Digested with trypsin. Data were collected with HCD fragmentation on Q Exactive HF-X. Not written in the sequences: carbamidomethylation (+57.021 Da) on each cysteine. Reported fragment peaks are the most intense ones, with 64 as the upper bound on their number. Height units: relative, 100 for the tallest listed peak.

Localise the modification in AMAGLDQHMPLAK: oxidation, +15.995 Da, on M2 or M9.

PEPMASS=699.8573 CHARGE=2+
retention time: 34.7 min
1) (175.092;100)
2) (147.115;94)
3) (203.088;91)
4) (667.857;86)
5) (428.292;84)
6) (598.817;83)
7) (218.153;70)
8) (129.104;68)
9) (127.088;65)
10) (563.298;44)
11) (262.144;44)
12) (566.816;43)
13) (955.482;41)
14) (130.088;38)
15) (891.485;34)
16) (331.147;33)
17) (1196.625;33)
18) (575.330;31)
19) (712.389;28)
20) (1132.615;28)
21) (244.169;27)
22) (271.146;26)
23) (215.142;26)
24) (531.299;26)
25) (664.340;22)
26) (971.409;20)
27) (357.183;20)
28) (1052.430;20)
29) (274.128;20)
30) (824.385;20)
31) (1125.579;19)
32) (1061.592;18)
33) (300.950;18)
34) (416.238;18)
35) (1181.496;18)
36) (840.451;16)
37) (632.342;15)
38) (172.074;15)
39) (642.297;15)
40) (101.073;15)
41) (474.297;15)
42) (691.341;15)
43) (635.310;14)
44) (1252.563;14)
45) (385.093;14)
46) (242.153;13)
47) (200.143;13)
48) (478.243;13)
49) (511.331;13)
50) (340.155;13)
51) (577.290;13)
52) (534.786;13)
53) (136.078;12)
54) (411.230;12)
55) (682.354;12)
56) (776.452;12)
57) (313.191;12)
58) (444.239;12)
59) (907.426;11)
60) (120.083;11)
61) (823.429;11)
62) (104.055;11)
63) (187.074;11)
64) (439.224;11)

The modification must be on M9, not on M2, to fit b2 at 203.088, y10^2 at 563.298 and y11^2 at 598.817. M9 carries the modification: AMAGLDQHM[+15.9949]PLAK.

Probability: 0.99
Peak identities:
* 147.115 = y1 +K
* 218.153 = y2 +A
* 428.292 = y4 +PL
* 575.330 = y5 +M[+15.9949]
* 712.389 = y6 +H
* 840.451 = y7 +Q
* 955.482 = y8 +D
* 478.243 = y8^2
* 534.786 = y9^2 +L
* 1125.579 = y10 +G
* 563.298 = y10^2
* 1196.625 = y11 +A
* 598.817 = y11^2
* 664.340 = y12^2 +M
* 203.088 = b2 +AM
* 274.128 = b3 +A
* 331.147 = b4 +G
* 824.385 = b8
* 129.104 = y1-H2O
* 130.088 = y1-NH3
* 200.143 = y2-H2O
* 511.331 = y5-CH4SO
* 776.452 = y7-CH4SO
* 823.429 = y7-NH3
* 891.485 = y8-CH4SO
* 1061.592 = y10-CH4SO
* 531.299 = y10-CH4SO^2
* 566.816 = y11-CH4SO^2
* 632.342 = y12-CH4SO^2
* 907.426 = b9-CH4SO
* 175.092 = a2
* 667.857 = parent-CH4SO^2
* 691.341 = parent-NH3^2
* 242.153 = internal AGL
* 357.183 = internal LDQ
* 101.073 = immonium Q
* 104.055 = immonium M